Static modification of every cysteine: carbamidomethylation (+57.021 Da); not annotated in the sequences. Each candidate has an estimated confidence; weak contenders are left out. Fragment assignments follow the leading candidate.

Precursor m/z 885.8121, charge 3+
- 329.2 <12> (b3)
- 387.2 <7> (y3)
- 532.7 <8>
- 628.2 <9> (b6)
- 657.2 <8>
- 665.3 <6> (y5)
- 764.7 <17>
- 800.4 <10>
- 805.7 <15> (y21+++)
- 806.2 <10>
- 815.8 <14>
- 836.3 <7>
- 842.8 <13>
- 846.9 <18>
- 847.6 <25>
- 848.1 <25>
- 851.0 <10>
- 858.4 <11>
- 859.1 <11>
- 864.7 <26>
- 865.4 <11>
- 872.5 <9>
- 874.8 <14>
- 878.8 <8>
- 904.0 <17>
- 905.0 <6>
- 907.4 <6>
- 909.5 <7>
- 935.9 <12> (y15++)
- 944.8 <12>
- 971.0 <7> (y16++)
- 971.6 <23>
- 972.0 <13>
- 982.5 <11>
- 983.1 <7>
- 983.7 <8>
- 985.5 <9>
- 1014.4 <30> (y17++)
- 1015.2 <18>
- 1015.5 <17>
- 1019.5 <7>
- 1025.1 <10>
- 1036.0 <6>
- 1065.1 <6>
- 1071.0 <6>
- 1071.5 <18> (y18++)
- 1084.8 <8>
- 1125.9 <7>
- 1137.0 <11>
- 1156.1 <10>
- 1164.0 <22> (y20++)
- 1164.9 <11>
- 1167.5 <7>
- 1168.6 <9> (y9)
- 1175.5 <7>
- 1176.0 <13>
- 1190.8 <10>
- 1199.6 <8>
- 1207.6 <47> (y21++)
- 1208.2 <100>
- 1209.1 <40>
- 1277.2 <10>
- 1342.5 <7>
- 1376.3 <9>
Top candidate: IQSGELSAIPHQLIM[+15.9949]DKIYDVLR
Posterior probability: 90%
Lower-ranked matches: -
Theoretical neutral mass: 2654.4102 Da | Matched intensity: 22% | Bond coverage: 9 of 22 | From protein: D-tagatose-1,6-bisphosphate aldolase subunit GatZ (gatZ, Q8X7H4) | Position in protein: 390-412 | Neutral mass: 2654.414 Da

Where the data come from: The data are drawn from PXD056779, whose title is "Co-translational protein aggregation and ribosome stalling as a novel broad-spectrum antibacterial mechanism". Taxonomy: Escherichia coli. Sample details: material: cells. Digestion was done with trypsin. The instrument used was LTQ Orbitrap Elite. Fragments were measured at unit resolution, so match them within 0.5 m/z.